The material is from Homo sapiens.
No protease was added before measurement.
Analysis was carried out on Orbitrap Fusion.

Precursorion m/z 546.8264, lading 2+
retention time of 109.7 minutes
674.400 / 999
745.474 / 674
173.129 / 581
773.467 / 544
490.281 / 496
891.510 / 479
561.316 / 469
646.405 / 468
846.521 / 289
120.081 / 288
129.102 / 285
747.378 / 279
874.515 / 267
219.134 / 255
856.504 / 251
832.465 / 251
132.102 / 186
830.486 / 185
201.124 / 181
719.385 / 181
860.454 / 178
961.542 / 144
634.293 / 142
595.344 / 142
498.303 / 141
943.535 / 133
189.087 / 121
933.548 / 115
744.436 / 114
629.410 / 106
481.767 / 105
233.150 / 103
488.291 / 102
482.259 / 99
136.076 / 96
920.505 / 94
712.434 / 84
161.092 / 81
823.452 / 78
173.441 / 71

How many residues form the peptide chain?
Number of residues: 10.

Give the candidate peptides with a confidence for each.
RVFTGIVTSL (confidence 0.99)

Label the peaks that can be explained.
132.102: y1
219.134: y2
561.316: b5
674.400: b6
773.467: b7
874.515: b8
961.542: b9
201.124: y2-H2O
856.504: b8-H2O
943.535: b9-H2O
646.405: a6
745.474: a7
846.521: a8
933.548: a9
120.081: F immonium

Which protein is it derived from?
Cell cycle and apoptosis regulator protein 2 (CCAR2, Q8N163), residues 56 to 65.

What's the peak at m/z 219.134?
At m/z 219.134 the ion is y2, which denotes the last 2 residues (SL), charge 1+.

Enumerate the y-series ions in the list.
y1 and y2.